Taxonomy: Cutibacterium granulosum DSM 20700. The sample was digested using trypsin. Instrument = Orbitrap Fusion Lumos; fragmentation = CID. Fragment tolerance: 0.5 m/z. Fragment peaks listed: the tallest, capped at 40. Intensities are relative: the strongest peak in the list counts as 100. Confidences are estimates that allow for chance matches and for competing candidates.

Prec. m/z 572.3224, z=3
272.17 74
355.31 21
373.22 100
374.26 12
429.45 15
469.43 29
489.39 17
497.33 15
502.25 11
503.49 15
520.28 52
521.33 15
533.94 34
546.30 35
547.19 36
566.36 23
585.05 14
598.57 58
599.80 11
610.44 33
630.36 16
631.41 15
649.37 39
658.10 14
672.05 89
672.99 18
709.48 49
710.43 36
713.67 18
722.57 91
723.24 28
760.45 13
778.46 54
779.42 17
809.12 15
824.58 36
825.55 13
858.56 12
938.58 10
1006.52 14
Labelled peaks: [(272.17, "y2 +PR"), (373.22, "y3 +T"), (520.28, "y4 +F"), (649.37, "y5 +E"), (778.46, "y6 +E"), (1006.52, "y8 +DI"), (723.24, "y12^2+"), (497.33, "b5"), (610.44, "b6 +L"), (709.48, "b7 +V"), (824.58, "b8 +D"), (469.43, "b9^2+ +I"), (533.94, "b10^2+ +E"), (598.57, "b11^2+ +E"), (672.05, "b12^2+ +F"), (722.57, "b13^2+ +T"), (502.25, "y4-H2O"), (760.45, "y6-H2O"), (355.31, "b7^2+ or y3-H2O"), (566.36, "prec-H2O^3+"), (374.26, "y3 isotope"), (521.33, "y4 isotope"), (779.42, "y6 isotope"), (825.55, "b8 isotope")]
ID: RGGLILVDIEEFTPR, probability 99%
Modified residues: none
Formula: C77H127N21O23
Monoisotopic mass: 1713.9414 Da
Explained intensity: 76%
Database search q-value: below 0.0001
Measured neutral mass: 1713.945 Da